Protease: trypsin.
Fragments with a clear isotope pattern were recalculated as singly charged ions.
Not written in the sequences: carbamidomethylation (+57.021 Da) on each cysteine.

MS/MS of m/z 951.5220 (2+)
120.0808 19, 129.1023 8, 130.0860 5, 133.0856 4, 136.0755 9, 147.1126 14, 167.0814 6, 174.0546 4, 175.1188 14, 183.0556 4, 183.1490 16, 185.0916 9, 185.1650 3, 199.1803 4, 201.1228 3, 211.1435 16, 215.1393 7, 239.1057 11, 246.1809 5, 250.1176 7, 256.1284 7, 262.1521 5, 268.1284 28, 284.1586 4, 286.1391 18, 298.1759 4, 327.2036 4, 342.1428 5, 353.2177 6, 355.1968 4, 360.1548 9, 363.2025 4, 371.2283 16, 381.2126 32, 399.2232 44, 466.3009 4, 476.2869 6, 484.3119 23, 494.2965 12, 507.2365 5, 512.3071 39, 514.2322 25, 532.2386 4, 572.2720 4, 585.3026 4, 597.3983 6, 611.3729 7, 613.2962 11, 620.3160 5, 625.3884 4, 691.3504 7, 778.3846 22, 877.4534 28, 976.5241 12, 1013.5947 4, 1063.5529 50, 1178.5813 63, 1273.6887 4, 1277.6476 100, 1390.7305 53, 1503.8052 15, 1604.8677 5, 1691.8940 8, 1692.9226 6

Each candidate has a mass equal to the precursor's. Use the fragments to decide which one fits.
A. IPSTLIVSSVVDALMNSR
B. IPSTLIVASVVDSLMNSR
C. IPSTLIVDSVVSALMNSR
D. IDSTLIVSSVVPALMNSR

C. Matches (b and y ions) = 16 for A, 15 for B, 20 for C and 5 for D.

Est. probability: 0.99
Ion assignments: y1 (175.1188) | y2 (262.1521) | y4 (507.2365) | y5 (620.3160) | y6 (691.3504) | y7 (778.3846) | y8 (877.4534) | y9 (976.5241) | y10 (1063.5529) | y11 (1178.5813) | y12 (1277.6476) | y13 (1390.7305) | y14 (1503.8052) | y15 (1604.8677) | y16 (1691.8940) | b2 (211.1435) | b3 (298.1759) | b4 (399.2232) | b5 (512.3071) | b6 (625.3884) | b4-H2O (381.2126) | b5-H2O (494.2965) | a2 (183.1490) | a4 (371.2283) | a5 (484.3119) | a6 (597.3983) | internal-PS-H2O (167.0814) | internal-PS (185.0916) | internal-TL (215.1393) | internal-PST-H2O (268.1284) | internal-PST (286.1391) | internal-PSTLIV (611.3729)